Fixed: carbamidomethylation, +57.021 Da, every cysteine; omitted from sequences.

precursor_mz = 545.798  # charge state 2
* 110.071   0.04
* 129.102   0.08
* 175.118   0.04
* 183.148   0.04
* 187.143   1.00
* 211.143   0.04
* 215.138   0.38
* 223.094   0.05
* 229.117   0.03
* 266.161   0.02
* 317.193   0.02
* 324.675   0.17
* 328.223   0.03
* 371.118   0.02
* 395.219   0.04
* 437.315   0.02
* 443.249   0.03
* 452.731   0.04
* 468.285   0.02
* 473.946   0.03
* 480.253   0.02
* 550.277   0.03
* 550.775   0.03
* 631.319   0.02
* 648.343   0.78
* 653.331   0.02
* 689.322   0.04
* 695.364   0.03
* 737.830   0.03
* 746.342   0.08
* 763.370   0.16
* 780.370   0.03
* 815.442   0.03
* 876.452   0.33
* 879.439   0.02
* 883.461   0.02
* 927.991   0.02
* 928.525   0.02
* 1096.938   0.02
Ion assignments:
187.143,a_2
648.343,y_6
215.138,b_2
876.452,y_8
324.675,y_6++
763.370,y_7
746.342,y_7-NH3
175.118,y_1
229.117,internal-LD
443.249,b_4
328.223,b_3
480.253,y_4
631.319,y_6-NH3
317.193,y_3
Potential peptides:
* TILDPAYAAR (99%)
Modified residues: none
Elemental formula: C49H79N13O15
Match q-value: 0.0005
Source protein: Glycosyl transferase (gtf1, A0QPG4)
Protein positions: 381-390
Taxon: Mycolicibacterium smegmatis
Precursor neutral mass: 1089.581 Da

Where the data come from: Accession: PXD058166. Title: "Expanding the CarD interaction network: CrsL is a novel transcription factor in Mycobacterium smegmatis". Species: Mycolicibacterium smegmatis. Sample conditions: material: cells; genotype: CarD-FLAG; treatment: anhydrotetracycline induction; dose: 1 ng/mL anhydrotetracycline; time: stationary phase (24 h); medium: Middlebrook 7H9 with 0.2% glycerol and 0.05% Tween 80; extract: anti-FLAG immunoprecipitation eluate. The proteins had been digested by trypsin. The fragmentation method was HCD, and the measurements were made on Orbitrap Fusion Lumos.